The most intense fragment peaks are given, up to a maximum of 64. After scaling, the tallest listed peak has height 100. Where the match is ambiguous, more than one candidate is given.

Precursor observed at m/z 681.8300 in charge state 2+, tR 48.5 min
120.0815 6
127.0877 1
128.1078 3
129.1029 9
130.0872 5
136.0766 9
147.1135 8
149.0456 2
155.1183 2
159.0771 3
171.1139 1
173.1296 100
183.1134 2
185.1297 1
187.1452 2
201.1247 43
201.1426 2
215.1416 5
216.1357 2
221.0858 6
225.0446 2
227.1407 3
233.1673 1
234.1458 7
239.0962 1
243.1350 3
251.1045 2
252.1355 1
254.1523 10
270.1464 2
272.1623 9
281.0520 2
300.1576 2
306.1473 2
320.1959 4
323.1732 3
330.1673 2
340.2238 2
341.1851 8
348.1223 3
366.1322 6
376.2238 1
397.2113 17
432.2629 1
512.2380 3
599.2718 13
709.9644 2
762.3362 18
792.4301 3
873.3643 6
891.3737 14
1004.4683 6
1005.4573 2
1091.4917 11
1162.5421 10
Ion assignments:
- y1+, 147.1135
- y2+, 234.1458
- y3+, 397.2113
- y4+, 512.2380
- y5+, 599.2718
- y6+, 762.3362
- y7+, 891.3737
- y8+, 1004.4683
- y9+, 1091.4917
- y10+, 1162.5421
- b2+, 201.1247
- b3+, 272.1623
- y1-H2O+, 129.1029
- y1-NH3+, 130.0872
- y2-H2O+, 216.1357
- y7-H2O+, 873.3643
- b2-H2O+, 183.1134
- b3-H2O+, 254.1523
- b4-H2O+, 341.1851
- a2+, 173.1296
- int. AS, 159.0771
- int. LA, 185.1297
- int. LE-CO, 215.1416
- int. LE, 243.1350
- int. YS, 251.1045
- int. SLE, 330.1673
- int. YSD-H2O, 348.1223
- int. YSD, 366.1322
- immonium Y, 136.0766
Leading candidate: SLASLEYSDYSK - 0.99
Mods: none
Molecular formula: C60H91N13O23
Monoisotopic mass: 1361.6351 Da
Precursor error: +7.6 ppm
Bond coverage: 10 of 11
Taxon: Homo sapiens
Measured neutral mass: 1361.645 Da
Residues whose order the peaks leave open: S1-L2

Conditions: The sample was prepared from Homo sapiens. MS/MS fragmentation: HCD.